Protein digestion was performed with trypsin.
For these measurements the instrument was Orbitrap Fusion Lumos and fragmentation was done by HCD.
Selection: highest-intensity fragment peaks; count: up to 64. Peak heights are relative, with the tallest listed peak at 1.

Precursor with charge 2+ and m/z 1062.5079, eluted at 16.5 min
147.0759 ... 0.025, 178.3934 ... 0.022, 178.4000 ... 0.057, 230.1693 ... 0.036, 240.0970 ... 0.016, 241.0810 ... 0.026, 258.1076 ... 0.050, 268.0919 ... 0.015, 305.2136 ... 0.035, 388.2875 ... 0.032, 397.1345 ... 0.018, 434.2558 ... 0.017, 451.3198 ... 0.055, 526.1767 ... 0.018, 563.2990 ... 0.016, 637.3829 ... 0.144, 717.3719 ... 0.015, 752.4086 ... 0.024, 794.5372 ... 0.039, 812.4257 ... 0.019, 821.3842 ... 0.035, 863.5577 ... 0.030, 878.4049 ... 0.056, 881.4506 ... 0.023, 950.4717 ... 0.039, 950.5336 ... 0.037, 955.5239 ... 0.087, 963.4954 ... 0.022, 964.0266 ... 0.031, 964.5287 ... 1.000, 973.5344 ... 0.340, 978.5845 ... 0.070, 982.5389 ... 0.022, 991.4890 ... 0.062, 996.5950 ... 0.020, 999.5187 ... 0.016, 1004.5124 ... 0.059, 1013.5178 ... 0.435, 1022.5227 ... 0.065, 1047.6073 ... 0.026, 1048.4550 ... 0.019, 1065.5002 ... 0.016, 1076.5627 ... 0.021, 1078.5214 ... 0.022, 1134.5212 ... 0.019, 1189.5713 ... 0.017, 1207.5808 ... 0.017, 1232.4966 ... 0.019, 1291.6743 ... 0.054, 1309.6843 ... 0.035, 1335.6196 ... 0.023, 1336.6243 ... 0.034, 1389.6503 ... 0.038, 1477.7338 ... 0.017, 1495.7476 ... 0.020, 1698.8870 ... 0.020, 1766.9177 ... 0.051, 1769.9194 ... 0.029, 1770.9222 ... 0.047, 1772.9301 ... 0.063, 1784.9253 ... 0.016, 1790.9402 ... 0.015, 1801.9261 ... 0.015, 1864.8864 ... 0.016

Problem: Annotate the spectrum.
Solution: y1 (451.3198) | y3 (637.3829) | y4 (752.4086) | y5 (881.4506) | y6 (1048.4550) | b2 (794.5372) | b4 (1076.5627) | y6-H3PO4 (950.4717) | y7-H3PO4 (1065.5002) | y8-H3PO4 (1232.4966) | b3-H3PO4 (863.5577) | b4-H3PO4 (978.5845) | b7-H3PO4 (1389.6503) | precursor-H3PO4(2+) (1013.5178) | whole tag (305.2136)

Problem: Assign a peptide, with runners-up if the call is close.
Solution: [+304.2071]-GK[+304.2071]S[+79.9663]DS[+79.9663]EDGEK[+304.2071] (99%)

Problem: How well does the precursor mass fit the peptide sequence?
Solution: Calculated m/z 1062.5076 implies an error of +0.3 ppm.

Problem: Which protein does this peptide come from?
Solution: AP-3 complex subunit beta-1 (AP3B1, O00203), residues 748 to 757.

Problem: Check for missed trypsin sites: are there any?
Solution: Yes, 1; the enzyme did not cut after K2.